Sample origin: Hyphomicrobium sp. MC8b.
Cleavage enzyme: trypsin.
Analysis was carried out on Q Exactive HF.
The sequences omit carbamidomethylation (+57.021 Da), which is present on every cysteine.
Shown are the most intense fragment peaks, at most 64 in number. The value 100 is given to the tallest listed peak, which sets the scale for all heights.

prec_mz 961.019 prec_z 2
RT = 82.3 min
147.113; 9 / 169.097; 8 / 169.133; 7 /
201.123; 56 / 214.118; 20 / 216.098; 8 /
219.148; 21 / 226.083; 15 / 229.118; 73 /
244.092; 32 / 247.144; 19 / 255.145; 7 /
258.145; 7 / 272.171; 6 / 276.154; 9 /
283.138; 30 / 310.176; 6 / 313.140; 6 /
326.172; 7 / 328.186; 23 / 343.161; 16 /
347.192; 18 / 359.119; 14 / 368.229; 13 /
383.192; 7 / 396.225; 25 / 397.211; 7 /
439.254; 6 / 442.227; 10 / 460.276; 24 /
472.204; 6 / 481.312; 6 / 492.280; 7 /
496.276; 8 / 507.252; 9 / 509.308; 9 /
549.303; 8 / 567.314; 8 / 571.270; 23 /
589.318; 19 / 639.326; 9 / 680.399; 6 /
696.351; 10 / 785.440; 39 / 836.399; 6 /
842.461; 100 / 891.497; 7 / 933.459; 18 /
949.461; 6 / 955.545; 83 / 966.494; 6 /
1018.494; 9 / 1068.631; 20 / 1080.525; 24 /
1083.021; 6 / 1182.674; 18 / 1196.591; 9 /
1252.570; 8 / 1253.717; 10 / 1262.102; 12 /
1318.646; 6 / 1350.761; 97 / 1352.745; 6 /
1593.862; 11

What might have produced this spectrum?
DLVNEPANILGPVELAEK - firm, 99%

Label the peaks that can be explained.
y1 (147.113) | internal PA (169.097) | a2 (201.123) | internal VN (214.118) | internal NE-CO (216.098) | internal NE-H2O (226.083) | b2 (229.118) | internal NE (244.092) | y2-H2O (258.145) | y2 (276.154) | internal PAN (283.138) | b3-H2O (310.176) | internal PVE (326.172) | b3 (328.186) | internal VNE (343.161) | y3 (347.192) | internal GPVE (383.192) | internal PANI (396.225) | internal PVEL (439.254) | b4 (442.227) | y4 (460.276) | internal PANIL (509.308) | b5 (571.270) | y5 (589.318) | y7 (785.440) | y8 (842.461) | b9-NH3 (949.461) | y9 (955.545) | b9 (966.494) | y10 (1068.631) | y11 (1182.674) | y12 (1253.717) | y13 (1350.761) | y15 (1593.862)

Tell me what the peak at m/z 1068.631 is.
Ion: y10. m/z: 1068.631. Corresponds to the last 10 residues (ILGPVELAEK), charge 1+.

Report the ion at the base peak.
The peak at m/z 842.461 belongs to y8, i.e. the last 8 residues (GPVELAEK), charge 1+.

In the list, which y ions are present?
y1, y2, y3, y4, y5, y7, y8, y9, y10, y11, y12, y13 and y15.

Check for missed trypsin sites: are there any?
No missed cleavages.